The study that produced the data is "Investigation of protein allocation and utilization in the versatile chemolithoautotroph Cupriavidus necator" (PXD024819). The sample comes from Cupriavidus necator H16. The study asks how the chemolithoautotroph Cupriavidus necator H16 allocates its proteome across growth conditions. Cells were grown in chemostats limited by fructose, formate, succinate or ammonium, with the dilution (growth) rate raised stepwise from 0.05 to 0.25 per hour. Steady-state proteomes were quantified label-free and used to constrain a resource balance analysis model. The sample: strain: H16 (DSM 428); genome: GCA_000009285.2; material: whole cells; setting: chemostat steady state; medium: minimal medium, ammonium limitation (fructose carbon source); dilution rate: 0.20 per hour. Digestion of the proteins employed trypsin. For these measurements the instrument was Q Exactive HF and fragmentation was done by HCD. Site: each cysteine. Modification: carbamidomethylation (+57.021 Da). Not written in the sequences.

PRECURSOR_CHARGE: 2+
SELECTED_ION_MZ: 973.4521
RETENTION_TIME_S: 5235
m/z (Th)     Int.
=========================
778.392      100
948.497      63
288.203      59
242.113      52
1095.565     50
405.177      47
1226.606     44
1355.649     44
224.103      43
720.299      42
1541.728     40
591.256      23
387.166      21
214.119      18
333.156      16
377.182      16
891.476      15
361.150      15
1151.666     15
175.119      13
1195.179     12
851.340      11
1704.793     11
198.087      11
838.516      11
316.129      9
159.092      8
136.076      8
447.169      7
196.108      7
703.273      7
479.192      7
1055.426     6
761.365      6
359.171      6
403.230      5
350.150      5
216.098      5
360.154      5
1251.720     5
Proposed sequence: [Delta:H(2)C(2)]-NTYWEMFGLPMFDLR (85%)
PTMs: an acetaldehyde adduct on the N-terminus
Calculated monoisotopic mass: 1944.8903 Da
Bond coverage: 11 of 14
Residues whose order the peaks leave open: N1-T2, P10-F12
Interpreted peaks: 175.119 y1, 288.203 y2, 403.230 y3, 778.392 y6, 891.476 y7, 948.497 y8, 1095.565 y9, 1226.606 y10, 1355.649 y11, 1541.728 y12, 1704.793 y13, 242.113 b2, 405.177 b3, 591.256 b4, 720.299 b5, 851.340 b6, 1055.426 b8, 761.365 y6-NH3, 224.103 b2-H2O, 387.166 b3-H2O, 703.273 b5-NH3, 214.119 a2, 377.182 a3, 316.129 int. WE, 350.150 int. YW, 447.169 int. WEM, 479.192 int. YWE, 136.076 Imm-Y, 159.092 Imm-W